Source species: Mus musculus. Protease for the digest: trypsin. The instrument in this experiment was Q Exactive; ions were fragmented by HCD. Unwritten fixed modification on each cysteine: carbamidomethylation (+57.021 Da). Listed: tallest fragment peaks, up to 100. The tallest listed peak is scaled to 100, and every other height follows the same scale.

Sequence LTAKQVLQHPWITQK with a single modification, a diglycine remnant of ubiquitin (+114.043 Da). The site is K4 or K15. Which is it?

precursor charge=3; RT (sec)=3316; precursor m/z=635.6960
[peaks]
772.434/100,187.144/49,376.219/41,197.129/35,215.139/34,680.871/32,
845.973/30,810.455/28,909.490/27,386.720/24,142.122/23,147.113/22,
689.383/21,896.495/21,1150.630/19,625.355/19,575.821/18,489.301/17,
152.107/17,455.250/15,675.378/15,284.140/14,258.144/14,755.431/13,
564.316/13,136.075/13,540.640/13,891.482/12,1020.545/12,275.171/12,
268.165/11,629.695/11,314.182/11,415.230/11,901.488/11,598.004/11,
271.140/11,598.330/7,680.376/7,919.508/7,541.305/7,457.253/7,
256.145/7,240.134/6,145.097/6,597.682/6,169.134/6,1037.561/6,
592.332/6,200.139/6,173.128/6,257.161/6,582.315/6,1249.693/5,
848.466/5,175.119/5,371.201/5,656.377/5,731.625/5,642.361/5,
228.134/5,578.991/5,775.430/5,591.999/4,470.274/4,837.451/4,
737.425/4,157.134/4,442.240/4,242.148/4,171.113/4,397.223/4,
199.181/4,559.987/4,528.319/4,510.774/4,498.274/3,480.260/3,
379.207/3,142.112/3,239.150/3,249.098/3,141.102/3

Modification at K4 explains y3 at 376.219, y6 at 772.434 and y7 at 909.490; modification at K15 does not. With the modification at K4, the peptide reads LTAK[GG]QVLQHPWITQK.

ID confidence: 0.99
Labelled peaks: 772.434 (y6), 187.144 (a2), 376.219 (y3), 197.129 (b2-H2O), 215.139 (b2), 680.871 (y11-NH3^2+), 845.973 (y13^2+), 810.455 (y12^2+), 909.490 (y7), 386.720 (y6^2+), 147.113 (y1), 689.383 (y11^2+), 896.495 (y14^2+), 1150.630 (y9), 625.355 (y10^2+), 575.821 (y9^2+), 489.301 (y4), 455.250 (y7^2+), 675.378 (y5), 284.140 (int. PW), 258.144 (y2-NH3), 755.431 (b6), 564.316 (y13^3+), 540.640 (y12^3+), 891.482 (y7-H2O), 275.171 (y2), 268.165 (b3-H2O), 629.695 (p-H2O^3+), 314.182 (int. AK[GG]), 415.230 (int. TAK[GG]), 598.004 (y14^3+), 680.376 (y11-H2O^2+), 541.305 (int. AK[GG]QV), 256.145 (b4-NH3^2+), 1037.561 (y8), 200.139 (int. QV-CO), 257.161 (y2-H2O), 1249.693 (y10), 371.201 (int. K[GG]Q), 656.377 (b5), 228.134 (int. QV), 470.274 (int. K[GG]QV), 837.451 (y13-NH3^2+), 737.425 (b6-H2O), 442.240 (int. AK[GG]Q), 242.148 (int. LQ), 397.223 (int. PWI), 528.319 (b4), 498.274 (int. PWIT), 379.207 (int. LQH)